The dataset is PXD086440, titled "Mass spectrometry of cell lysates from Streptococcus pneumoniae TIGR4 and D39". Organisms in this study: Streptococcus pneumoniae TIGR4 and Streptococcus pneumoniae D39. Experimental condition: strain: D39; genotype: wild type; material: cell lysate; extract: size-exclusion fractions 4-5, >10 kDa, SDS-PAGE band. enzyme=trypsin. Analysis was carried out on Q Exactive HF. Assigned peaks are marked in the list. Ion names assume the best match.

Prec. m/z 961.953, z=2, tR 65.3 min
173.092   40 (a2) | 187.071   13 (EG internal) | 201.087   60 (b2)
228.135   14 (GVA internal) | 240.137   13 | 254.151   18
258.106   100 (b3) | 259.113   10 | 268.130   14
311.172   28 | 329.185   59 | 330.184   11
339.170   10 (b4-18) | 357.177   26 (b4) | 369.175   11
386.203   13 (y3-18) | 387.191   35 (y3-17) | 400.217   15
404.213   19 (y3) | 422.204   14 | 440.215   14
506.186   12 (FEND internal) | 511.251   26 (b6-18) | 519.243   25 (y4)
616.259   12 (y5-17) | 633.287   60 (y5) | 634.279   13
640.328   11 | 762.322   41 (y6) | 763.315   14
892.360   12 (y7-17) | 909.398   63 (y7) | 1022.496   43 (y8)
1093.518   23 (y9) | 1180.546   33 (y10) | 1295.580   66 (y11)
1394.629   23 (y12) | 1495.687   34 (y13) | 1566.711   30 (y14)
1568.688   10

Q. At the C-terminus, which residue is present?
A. Lysine (K).

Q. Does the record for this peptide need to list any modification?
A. None.

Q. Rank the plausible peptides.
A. AEGVATVDSALFENDQEK, very high

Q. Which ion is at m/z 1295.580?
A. m/z 1295.580 is identified as y11, representing the last 11 residues (DSALFENDQEK), charge 1+.

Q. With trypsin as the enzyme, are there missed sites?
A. Missed cleavages: none.

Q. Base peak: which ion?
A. The peak at m/z 258.106 is b3: the first 3 residues (AEG), charge 1+.

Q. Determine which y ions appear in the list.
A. y3, y4, y5, y6, y7, y8, y9, y10, y11, y12, y13 and y14.